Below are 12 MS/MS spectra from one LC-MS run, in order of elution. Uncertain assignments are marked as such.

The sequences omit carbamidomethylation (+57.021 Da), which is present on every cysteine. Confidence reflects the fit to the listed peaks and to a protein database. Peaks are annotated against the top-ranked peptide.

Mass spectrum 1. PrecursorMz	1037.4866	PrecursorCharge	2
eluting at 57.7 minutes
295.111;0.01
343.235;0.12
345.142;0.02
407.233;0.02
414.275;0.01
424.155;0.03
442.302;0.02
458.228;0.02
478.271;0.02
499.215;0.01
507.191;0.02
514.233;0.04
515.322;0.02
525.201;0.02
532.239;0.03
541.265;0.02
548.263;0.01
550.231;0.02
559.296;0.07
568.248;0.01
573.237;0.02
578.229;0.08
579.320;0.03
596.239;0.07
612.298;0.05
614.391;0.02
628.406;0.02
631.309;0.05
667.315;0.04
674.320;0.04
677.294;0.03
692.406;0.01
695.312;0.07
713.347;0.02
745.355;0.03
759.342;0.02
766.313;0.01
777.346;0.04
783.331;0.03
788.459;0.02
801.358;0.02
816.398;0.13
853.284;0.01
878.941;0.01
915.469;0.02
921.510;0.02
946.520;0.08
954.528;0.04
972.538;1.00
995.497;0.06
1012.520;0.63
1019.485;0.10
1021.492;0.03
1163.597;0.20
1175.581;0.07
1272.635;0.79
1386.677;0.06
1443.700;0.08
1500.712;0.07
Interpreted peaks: 559.296: y4 | 674.320: y5 | 745.355: y6 | 816.398: y7 | 915.469: y8 | 1012.520: y9 | 1175.581: y10 | 1272.635: y11 | 1386.677: y12 | 1443.700: y13 | 1500.712: y14 | 995.497: y9-17 | 713.347: y13-18^2 | 783.331: b9-18 | 345.142: internal GADT
Best candidate: DLGADTGGNPYPVAADQQQR selected as M+1 (0.99)
PTMs: none
Calculated monoisotopic mass: 2071.9559 Da
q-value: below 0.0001
Source protein: Ion-transport protein yf putative (BN1205_094290, B6KA89)
Location: 763-782
Precursor neutral mass: 2072.959 Da (M+1 peak)

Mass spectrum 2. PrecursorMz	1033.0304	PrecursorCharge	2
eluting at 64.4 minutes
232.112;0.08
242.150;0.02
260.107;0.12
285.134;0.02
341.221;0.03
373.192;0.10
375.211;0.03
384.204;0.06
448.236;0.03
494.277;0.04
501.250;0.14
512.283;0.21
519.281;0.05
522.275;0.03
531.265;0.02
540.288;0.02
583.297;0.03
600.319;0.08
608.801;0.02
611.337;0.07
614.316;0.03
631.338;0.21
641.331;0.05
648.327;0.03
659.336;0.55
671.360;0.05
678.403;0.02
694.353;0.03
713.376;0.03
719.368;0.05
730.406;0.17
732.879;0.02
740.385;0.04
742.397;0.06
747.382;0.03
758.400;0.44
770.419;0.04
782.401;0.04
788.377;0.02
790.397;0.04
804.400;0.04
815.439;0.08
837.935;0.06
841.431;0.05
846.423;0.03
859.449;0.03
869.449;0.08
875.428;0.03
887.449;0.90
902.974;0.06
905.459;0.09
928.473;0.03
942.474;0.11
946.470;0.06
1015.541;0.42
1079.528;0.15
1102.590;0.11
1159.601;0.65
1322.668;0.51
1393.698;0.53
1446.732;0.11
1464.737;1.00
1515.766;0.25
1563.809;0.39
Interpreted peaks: 448.236: y4 | 519.281: y5 | 648.327: y6 | 719.368: y7 | 790.397: y8 | 887.449: y9 | 1015.541: y10 | 1102.590: y11 | 1159.601: y12 | 1322.668: y13 | 1393.698: y14 | 1464.737: y15 | 732.879: y15^2 | 1563.809: y16 | 782.401: y16^2 | 846.423: y17^2 | 902.974: y18^2 | 260.107: b2 | 373.192: b3 | 501.250: b4 | 600.319: b5 | 671.360: b6 | 742.397: b7 | 905.459: b8 | 869.449: y9-18 | 1446.732: y15-18 | 837.935: y17-17^2 | 583.297: b5-17 | 232.112: a2 | 242.150: internal IQ | 341.221: internal VIQ
Best candidate: CVIQVAAYGSKPAAEAATEK selected as M+1 (0.99)
PTMs: only the fixed ones
Calculated monoisotopic mass: 2063.0357 Da
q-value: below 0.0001
Precursor neutral mass: 2064.046 Da (M+1 peak)

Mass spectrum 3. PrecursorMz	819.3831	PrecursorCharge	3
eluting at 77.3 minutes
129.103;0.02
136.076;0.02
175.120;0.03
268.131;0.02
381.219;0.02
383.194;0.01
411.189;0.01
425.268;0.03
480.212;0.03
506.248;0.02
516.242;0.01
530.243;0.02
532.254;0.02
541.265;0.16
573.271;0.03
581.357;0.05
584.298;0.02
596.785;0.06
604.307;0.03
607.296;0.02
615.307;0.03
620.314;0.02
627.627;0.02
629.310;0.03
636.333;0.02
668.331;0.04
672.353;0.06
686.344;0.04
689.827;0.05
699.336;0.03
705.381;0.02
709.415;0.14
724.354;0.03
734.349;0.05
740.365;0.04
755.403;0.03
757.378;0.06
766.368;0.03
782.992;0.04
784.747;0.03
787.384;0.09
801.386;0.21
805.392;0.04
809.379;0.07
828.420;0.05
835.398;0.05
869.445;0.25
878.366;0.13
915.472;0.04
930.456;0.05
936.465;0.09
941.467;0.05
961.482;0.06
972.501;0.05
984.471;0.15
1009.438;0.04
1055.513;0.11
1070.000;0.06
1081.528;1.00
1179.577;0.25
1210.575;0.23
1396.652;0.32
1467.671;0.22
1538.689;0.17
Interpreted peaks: 175.120: y1 | 425.268: y3 | 581.357: y5 | 709.415: y7 | 869.445: y8 | 984.471: y9 | 1081.528: y10 | 541.265: y10^2 | 1210.575: y11 | 1396.652: y13 | 1467.671: y14 | 734.349: y14^2 | 1538.689: y15 | 805.392: y16^2 | 516.242: b5 | 629.310: b6 | 532.254: y10-18^2 | 596.785: y11-18^2 | 689.827: y13-18^2 | 411.189: b4-18
Best candidate: ETPTSLSEAAAGEEPDCGAGVHLR selected as M+2 (0.99)
PTMs: only the fixed ones
Calculated monoisotopic mass: 2453.1129 Da
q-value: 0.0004
Source protein: CPSF A subunit region protein (TGRH88_010400, A0A7J6KB96)
Location: 1099-1122
Precursor neutral mass: 2455.127 Da (M+2 peak)

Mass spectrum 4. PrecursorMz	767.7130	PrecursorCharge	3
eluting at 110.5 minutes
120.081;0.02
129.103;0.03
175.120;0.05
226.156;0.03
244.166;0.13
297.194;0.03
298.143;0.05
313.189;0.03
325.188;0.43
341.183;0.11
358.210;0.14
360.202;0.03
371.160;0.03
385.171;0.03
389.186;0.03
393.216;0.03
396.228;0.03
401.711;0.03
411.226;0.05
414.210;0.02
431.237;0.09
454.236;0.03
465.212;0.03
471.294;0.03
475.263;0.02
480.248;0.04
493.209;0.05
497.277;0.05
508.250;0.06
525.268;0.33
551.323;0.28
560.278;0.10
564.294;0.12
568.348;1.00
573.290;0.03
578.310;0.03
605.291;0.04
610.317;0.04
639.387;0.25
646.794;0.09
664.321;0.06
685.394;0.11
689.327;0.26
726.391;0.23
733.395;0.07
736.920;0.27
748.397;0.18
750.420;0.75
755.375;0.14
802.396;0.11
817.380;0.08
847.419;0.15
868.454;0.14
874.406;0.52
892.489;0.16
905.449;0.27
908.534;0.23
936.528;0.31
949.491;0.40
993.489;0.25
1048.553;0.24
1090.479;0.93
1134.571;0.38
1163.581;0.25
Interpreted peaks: 175.120: y1 | 360.202: y3 | 431.237: y4 | 560.278: y5 | 689.327: y6 | 817.380: y7 | 874.406: y8 | 1090.479: y10 | 755.375: b8 | 868.454: b9 | 414.210: y4-17 | 313.189: internal AIQ
Best candidate: ALAEANNAIQTLSEGQEEAANR selected as M+1 (0.90)
PTMs: none
Calculated monoisotopic mass: 2299.1040 Da
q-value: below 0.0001
Precursor neutral mass: 2300.117 Da (M+1 peak)

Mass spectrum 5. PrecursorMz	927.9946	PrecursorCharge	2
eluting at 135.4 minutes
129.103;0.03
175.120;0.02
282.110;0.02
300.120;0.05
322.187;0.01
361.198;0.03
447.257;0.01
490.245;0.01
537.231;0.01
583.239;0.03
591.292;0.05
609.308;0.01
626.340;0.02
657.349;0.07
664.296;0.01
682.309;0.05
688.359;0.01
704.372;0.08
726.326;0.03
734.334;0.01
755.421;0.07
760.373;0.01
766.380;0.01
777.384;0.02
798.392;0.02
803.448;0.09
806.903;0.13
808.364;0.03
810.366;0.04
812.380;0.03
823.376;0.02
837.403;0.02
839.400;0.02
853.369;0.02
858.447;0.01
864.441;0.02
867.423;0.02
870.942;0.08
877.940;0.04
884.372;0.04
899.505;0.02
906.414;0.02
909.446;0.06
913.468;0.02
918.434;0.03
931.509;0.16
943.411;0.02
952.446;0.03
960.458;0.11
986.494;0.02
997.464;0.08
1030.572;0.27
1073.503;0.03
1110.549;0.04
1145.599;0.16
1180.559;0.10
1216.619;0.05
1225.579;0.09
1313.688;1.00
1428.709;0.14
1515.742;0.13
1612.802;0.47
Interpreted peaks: 175.120: y1 | 361.198: y2 | 490.245: y3 | 591.292: y4 | 704.372: y5 | 803.448: y6 | 931.509: y7 | 1030.572: y8 | 1145.599: y9 | 1216.619: y10 | 1313.688: y11 | 657.349: y11^2 | 1428.709: y12 | 1515.742: y13 | 1612.802: y14 | 806.903: y14^2 | 870.942: y15^2 | 798.392: y14-17^2 | 282.110: internal PSD-18 | 300.120: internal PSD | 583.239: internal PSDPAD
Best candidate: LKPSDPADVQVITEWR selected as M+1 (0.99)
PTMs: none
Calculated monoisotopic mass: 1852.9683 Da
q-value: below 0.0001
Source protein: Putative transmembrane protein (BN1205_014440, A0A0F7UMW9)
Location: 434-449
Precursor neutral mass: 1853.975 Da (M+1 peak)

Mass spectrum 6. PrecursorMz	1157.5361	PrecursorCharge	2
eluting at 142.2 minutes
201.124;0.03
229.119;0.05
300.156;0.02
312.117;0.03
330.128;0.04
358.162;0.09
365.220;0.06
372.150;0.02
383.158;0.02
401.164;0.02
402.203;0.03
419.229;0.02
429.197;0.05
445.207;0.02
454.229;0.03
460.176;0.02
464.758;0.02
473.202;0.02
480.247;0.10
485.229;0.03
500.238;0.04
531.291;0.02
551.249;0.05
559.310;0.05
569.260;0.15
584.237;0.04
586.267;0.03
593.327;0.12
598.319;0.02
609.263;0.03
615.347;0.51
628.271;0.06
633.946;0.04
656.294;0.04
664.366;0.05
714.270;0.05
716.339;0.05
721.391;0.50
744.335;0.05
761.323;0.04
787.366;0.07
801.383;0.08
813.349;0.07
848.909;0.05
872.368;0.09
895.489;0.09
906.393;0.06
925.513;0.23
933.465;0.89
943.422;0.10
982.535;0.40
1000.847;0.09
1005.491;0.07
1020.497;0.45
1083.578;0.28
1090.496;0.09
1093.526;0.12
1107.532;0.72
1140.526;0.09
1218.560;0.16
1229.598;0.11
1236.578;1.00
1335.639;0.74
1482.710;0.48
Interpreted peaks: 365.220: y3 | 480.247: y4 | 593.327: y5 | 664.366: y6 | 721.391: y7 | 933.465: y9 | 1020.497: y10 | 1107.532: y11 | 1236.578: y12 | 1335.639: y13 | 1482.710: y14 | 229.119: b2 | 358.162: b3 | 429.197: b4 | 500.238: b5 | 1090.496: y11-17 | 1218.560: y12-18 | 201.124: a2 | 300.156: internal ALD | 312.117: internal EEA-18 | 330.128: internal EEA | 372.150: internal AAND | 401.164: internal EEAA | 454.229: internal PDGAL | 569.260: internal PDGALD
Best candidate: VEEAANDTFVESSPDGALDFAK selected as M+2 (0.90); VEEAAN[Deamidated]DTFVESSPDGALDFAK selected as M+1 (0.05)
Deamidation and a 13C precursor both add about 1 Da.
PTMs: none
Calculated monoisotopic mass: 2311.0492 Da
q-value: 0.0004
Precursor neutral mass: 2313.058 Da (M+2 peak)

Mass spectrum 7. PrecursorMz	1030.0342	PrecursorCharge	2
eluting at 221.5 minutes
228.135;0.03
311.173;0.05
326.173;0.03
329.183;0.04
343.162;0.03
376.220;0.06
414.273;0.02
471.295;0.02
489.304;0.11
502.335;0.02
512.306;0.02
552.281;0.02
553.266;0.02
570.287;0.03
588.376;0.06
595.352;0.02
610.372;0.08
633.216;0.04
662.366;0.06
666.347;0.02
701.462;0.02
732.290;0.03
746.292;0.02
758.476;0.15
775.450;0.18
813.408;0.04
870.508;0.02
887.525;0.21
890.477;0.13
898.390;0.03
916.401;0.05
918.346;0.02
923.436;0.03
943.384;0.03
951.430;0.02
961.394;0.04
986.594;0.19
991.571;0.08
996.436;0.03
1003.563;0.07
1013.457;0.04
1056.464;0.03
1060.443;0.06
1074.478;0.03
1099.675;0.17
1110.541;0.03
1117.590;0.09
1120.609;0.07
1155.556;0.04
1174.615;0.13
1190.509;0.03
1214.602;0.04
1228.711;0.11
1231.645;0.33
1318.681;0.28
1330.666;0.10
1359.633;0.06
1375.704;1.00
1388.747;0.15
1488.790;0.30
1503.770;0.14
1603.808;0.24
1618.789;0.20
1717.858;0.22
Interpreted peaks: 502.335: y4 | 662.366: y5 | 775.450: y6 | 890.477: y7 | 1003.563: y8 | 1117.590: y9 | 1174.615: y10 | 1231.645: y11 | 1318.681: y12 | 1375.704: y13 | 1488.790: y14 | 1603.808: y15 | 1717.858: y16 | 228.135: b3 | 570.287: b6 | 552.281: b6-18 | 553.266: b6-17 | 666.347: b7-17 | 343.162: internal LND
Best candidate: AGVLNDLGSGGNIDLCIITR selected as M+1 (0.99)
PTMs: only the fixed ones
Calculated monoisotopic mass: 2057.0575 Da
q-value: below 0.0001
Source protein: proteasome endopeptidase complex (BN1205_050900, B6KVJ3)
Location: 295-314
Precursor neutral mass: 2058.054 Da (M+1 peak)

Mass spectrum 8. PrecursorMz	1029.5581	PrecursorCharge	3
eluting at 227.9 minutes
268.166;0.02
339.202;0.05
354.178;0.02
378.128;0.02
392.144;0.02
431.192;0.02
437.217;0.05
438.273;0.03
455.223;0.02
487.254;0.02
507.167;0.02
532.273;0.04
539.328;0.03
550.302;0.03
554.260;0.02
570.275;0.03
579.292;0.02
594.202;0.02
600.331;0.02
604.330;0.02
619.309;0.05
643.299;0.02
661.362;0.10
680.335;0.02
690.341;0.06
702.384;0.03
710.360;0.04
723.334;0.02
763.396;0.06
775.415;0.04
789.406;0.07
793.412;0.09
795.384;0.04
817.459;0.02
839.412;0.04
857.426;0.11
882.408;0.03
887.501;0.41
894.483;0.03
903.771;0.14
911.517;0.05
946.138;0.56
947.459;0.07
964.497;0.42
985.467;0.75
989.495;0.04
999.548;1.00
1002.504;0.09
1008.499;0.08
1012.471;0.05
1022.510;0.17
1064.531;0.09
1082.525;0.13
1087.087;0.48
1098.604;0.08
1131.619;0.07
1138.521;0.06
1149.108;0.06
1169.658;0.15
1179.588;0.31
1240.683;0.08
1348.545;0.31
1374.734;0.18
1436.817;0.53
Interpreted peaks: 532.273: y5 | 619.309: y6 | 690.341: y7 | 789.406: y8 | 999.548: y10 | 1098.604: y11 | 1169.658: y12 | 1240.683: y13 | 1436.817: y15 | 857.426: b8 | 1082.525: b11 | 1179.588: b12 | 817.459: y17-17^2 | 710.360: b7-18 | 839.412: b8-18 | 1064.531: b11-18 | 268.166: internal PVA | 339.202: internal PVAA | 354.178: internal PGAQ | 438.273: internal PVAAV | 455.223: internal PGAQT | 570.275: internal PLETE
Best candidate: SLSPLETEPGAPGAQTLPVAAVPLVASAQGEK selected as M+1 (0.90)
PTMs: none
Calculated monoisotopic mass: 3084.6343 Da
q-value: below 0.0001
Source protein: Uncharacterized protein (BN1205_037710, B6KT35)
Location: 574-605
Precursor neutral mass: 3085.652 Da (M+1 peak)

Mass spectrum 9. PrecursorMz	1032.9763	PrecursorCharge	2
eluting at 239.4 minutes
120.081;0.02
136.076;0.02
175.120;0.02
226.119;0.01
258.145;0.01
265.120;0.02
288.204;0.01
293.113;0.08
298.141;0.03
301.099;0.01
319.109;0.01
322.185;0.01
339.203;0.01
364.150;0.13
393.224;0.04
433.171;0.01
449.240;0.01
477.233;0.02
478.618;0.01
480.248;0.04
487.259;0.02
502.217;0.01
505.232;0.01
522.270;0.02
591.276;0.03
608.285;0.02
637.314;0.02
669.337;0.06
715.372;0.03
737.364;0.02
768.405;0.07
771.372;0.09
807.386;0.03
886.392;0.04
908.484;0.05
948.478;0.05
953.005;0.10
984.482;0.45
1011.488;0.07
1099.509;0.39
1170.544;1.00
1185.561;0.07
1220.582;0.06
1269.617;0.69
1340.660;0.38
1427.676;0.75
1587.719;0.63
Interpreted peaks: 175.120: y1 | 322.185: y2 | 393.224: y3 | 522.270: y4 | 669.337: y5 | 768.405: y6 | 984.482: y8 | 1099.509: y9 | 1170.544: y10 | 1269.617: y11 | 1340.660: y12 | 1427.676: y13 | 1587.719: y14 | 293.113: b2 | 364.150: b3 | 477.233: b4 | 265.120: a2 | 449.240: a4 | 258.145: internal SAV | 301.099: internal CSA-18 | 319.109: internal CSA | 505.232: internal EVFE | 120.081: imm(F) | 136.076: imm(Y)
Best candidate: YEALCSAVADSEVFEAFR selected as M+1 (0.99)
PTMs: only the fixed ones
Calculated monoisotopic mass: 2062.9306 Da
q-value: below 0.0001
Source protein: V-type proton ATPase subunit H (BN1205_039780, A0A125YWH2)
Location: 134-151
Precursor neutral mass: 2063.938 Da (M+1 peak)

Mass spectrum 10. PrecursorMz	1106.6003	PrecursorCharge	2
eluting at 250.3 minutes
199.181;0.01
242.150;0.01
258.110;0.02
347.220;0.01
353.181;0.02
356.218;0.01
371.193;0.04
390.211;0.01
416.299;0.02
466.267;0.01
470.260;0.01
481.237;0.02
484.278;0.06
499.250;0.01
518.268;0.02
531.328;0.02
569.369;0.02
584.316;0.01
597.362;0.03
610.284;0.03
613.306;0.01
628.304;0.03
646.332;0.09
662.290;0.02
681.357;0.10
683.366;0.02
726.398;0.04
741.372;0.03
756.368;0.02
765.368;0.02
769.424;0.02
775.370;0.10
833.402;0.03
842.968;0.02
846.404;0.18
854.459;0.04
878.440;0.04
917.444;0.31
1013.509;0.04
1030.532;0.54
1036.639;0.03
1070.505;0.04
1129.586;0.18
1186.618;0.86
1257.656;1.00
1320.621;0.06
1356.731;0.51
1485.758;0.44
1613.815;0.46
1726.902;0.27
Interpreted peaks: 390.211: y3 | 518.268: y4 | 646.332: y5 | 775.370: y6 | 846.404: y7 | 917.444: y8 | 1030.532: y9 | 1129.586: y10 | 1186.618: y11 | 1257.656: y12 | 1356.731: y13 | 1485.758: y14 | 1613.815: y15 | 1726.902: y16 | 356.218: b3 | 484.278: b4 | 597.362: b5 | 854.459: b7 | 628.304: y5-18 | 1013.509: y9-17 | 466.267: b4-18 | 199.181: a2 | 569.369: a5 | 242.150: internal QL | 258.110: internal EQ | 353.181: internal IEQ-18 | 371.193: internal IEQ | 470.260: internal LQEV | 499.250: internal EQLQ
Best candidate: LIEQLQEVAGVLAAEQQQSR selected as M+2 (0.99)
PTMs: none
Calculated monoisotopic mass: 2209.1703 Da
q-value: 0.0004
Source protein: Uncharacterized protein (BN1205_057920, B9QJ77)
Location: 732-751
Precursor neutral mass: 2211.186 Da (M+2 peak)

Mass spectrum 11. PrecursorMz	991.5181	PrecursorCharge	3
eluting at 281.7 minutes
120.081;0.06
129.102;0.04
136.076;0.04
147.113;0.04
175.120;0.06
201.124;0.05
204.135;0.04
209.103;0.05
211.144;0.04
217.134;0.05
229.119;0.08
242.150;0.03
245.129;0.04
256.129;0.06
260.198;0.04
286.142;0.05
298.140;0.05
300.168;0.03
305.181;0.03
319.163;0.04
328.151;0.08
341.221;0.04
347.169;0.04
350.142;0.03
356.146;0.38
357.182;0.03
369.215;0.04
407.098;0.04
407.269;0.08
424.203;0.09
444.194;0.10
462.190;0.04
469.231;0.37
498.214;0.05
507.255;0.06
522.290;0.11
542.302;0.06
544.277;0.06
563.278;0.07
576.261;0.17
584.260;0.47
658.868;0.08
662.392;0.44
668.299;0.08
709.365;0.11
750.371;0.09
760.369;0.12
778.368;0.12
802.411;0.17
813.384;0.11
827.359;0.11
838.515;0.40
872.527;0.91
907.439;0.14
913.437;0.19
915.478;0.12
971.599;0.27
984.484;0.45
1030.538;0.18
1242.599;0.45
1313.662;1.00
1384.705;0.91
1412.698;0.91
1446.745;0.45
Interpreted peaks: 147.113: y1 | 407.269: y3 | 204.135: y3^2 | 662.392: y6 | 872.527: y8 | 971.599: y9 | 229.119: b2 | 1242.599: b12 | 1412.698: b14 | 129.102: y1-18 | 498.214: b5-18 | 201.124: a2 | 1384.705: a14 | 242.150: internal AVA | 256.129: internal PAS | 341.221: internal VAVA | 369.215: internal PTVA | 444.194: internal PSCV | 120.081: imm(F)
Best candidate: IDDTASDRPTVAVAPFPSCVPLPASLFK selected as M+1 (0.80)
Precursor neutral mass: 2971.532 Da (M+1 peak)

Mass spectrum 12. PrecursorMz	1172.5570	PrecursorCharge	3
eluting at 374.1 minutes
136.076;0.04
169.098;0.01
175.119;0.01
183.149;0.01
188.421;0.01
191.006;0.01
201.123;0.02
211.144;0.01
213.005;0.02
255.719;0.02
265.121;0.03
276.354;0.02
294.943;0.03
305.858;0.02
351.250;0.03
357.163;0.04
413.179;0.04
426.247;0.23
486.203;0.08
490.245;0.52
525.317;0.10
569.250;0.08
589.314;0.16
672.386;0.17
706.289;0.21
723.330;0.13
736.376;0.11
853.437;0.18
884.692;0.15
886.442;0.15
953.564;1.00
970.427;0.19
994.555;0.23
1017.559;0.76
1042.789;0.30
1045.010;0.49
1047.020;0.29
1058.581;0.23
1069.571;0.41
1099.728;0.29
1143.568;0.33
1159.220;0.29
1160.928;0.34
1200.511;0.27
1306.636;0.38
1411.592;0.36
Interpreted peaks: 175.119: y1 | 490.245: y4 | 589.314: y5 | 736.376: y6 | 1017.559: y9 | 1306.636: y12 | 706.289: b6 | 426.247: y4-64 | 525.317: y5-64 | 672.386: y6-64 | 953.564: y9-64 | 357.163: internal PCV | 486.203: internal EPCV | 136.076: imm(Y)
Best candidate: YGEPCVEFEEVAVTYASYLSSDPALFVPAM[Oxidation]R selected as M+2 (0.60)
Precursor neutral mass: 3514.649 Da (M+2 peak)

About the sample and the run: Organisms in this study: Homo sapiens and Toxoplasma gondii RH. Experimental condition: strain: RH AP2XII-1 mAID / AP2XI-2 mAID; material: infected human foreskin fibroblast cells; genotype: AP2XII-1 and AP2XI-2 conditional double knockdown (auxin-inducible degron); treatment: indole-3-acetic acid (AP2 depletion); time: 48 h; medium: DMEM with 10% fetal bovine serum. Proteolytic enzyme: trypsin. The data come from Q Exactive HF.